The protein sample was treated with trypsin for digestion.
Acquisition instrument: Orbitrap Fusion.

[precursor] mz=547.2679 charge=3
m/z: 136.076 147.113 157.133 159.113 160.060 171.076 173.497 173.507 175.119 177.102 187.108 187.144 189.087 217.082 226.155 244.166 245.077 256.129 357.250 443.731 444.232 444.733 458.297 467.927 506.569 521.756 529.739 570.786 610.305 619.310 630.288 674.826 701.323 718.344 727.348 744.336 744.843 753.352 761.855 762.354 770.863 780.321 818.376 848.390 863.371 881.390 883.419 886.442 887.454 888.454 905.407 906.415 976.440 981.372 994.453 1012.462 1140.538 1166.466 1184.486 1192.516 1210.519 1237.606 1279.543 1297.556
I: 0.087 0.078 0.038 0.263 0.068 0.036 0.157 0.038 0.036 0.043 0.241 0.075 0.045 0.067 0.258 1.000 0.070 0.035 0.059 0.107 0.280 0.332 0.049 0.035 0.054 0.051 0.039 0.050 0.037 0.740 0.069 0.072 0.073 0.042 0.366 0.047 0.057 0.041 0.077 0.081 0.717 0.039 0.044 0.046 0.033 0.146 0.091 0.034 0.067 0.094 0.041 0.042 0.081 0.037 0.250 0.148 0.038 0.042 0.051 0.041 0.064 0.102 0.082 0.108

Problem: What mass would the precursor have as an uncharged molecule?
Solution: 1638.782 Da, found by subtracting 1.00728 from the m/z and multiplying the difference by 3.

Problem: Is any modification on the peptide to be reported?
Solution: Yes, specifically carboxymethylation on C8.

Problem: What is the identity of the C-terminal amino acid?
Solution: Lysine, K.

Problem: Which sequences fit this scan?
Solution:
- VSSEPKEC[Carboxymethyl]TYTIPK	0.99

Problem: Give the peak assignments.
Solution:
136.08 → imm. Y
147.11 → y1
159.11 → a2
187.11 → b2
189.09 → internal-SE-CO
217.08 → internal-SE
226.16 → y2-H2O
244.17 → y2
256.13 → b3-H2O
357.25 → y3
458.30 → y4
570.79 → y9^2
610.31 → y10-H2O^2
619.31 → y10^2
674.83 → y11-H2O^2
718.34 → y12-H2O^2
727.35 → y12^2
761.86 → y13-H2O^2
762.35 → y13-NH3^2
770.86 → y13^2
780.32 → internal-PKEC[Carboxymethyl]TY
883.42 → y7
994.45 → y8-H2O
1012.46 → y8
1237.61 → y10

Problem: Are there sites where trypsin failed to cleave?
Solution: Yes, 1: after K6.

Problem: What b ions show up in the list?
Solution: b2.

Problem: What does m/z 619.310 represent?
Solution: m/z 619.310 is y10^2: the last 10 residues (PKECTYTIPK), charge 2+.

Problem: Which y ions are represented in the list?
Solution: y1, y2, y3, y4, y7, y8, y9, y10, y12 and y13.